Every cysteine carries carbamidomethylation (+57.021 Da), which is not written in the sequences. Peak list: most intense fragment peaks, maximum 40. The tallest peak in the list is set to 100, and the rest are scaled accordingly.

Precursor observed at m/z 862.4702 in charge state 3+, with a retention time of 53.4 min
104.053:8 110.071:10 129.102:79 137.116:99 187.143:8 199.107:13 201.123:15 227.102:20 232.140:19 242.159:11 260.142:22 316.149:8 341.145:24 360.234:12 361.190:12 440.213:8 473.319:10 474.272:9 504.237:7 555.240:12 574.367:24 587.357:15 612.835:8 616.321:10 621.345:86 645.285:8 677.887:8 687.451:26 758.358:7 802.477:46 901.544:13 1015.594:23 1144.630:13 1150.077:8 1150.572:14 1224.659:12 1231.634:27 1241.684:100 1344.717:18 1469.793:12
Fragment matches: y2+ = 232.140; y3+ = 360.234; y4+ = 473.319; y5+ = 574.367; y6+ = 687.451; y7+ = 802.477; y8+ = 901.544; y9+ = 1015.594; y10+ = 1144.630; y11+ = 1241.684; y11++ = 621.345; y12++ = 677.887; y13+ = 1469.793; b2+ = 260.142; b3+ = 361.190; b4+ = 474.272; b5+ = 587.357; b11+ = 1231.634; b11++ = 616.321; b12+ = 1344.717; y11-NH3+ = 1224.659; y11-NH3++ = 612.835; int. PE-CO = 199.107; int. LS = 201.123; int. PE = 227.102; int. TVD = 316.149; int. PEN = 341.145; int. PENV = 440.213; int. PENVD = 555.240; immonium M = 104.053
Proposed sequence: MKTILSNQTVDIPENVDITLKGR (confidence 98%)
Formula: C111H193N31O37S
Theoretical neutral mass: 2584.3894 Da
Error: -0.3 ppm
Source protein: Large ribosomal subunit protein uL6 (RPL9, P32969)
Location: 1-23
Measured neutral mass: 2584.389 Da

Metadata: The sample originates from Homo sapiens. Sample details: material: cell lysate; method: SILAC, Q Exactive; silac pair: MCF-10A vs MCF-7. Digestion was done with trypsin. Note that fragmentation was by HCD.